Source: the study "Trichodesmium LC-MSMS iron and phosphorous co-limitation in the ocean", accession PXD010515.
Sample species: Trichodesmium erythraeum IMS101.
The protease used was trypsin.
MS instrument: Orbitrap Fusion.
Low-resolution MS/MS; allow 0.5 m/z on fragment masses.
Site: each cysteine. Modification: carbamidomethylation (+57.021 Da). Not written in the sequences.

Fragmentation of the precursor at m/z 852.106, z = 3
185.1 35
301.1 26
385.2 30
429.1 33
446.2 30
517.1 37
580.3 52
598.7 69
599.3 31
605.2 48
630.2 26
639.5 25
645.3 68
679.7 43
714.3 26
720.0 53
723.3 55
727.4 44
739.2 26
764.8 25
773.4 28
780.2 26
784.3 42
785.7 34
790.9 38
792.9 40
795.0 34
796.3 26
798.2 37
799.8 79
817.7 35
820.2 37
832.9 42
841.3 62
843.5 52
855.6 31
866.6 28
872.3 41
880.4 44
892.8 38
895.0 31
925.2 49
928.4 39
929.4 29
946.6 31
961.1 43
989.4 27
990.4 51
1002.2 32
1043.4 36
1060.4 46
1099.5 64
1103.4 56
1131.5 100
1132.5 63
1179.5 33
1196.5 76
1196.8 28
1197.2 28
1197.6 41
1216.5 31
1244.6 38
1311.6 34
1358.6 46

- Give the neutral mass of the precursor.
  From (m/z − 1.00728) × 3 we get 2553.296 Da.

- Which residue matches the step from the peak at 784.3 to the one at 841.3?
  The match is glycine (G): gap 57.0, residue mass 57.0.

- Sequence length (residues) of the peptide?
  It has 24 residues.

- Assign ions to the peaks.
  [(517.1, "y4"), (630.2, "y5 +L"), (727.4, "y6 +P"), (784.3, "y7 +G"), (841.3, "y8 +G"), (928.4, "y9 +S"), (1099.5, "y11 +GN"), (1196.5, "y12 +P"), (598.7, "y12(2+)"), (385.2, "b3 +RLD"), (645.3, "b5 +FI"), (773.4, "b6 +Q"), (989.4, "b8 +TD"), (1060.4, "b9 +A"), (1131.5, "b10 +A"), (1244.6, "b11 +I"), (1358.6, "b12 +N"), (679.7, "b12(2+)"), (739.2, "y15-NH3(2+) or y15-H2O(2+)"), (929.4, "y9+i"), (1132.5, "b10+i")]

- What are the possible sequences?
  RLDFIQTDAAINPGNSGGPLLNDR
Chance of being right: 0.99
Competing matches: none

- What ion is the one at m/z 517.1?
  m/z 517.1 is labelled y4, which refers to the last 4 residues (LNDR), charge 1+.

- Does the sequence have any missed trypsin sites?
  Total missed: 1 (after R1).

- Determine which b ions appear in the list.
  b3, b5, b6, b8, b9, b10, b11 and b12.

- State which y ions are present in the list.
  y4, y5, y6, y7, y8, y9, y11 and y12.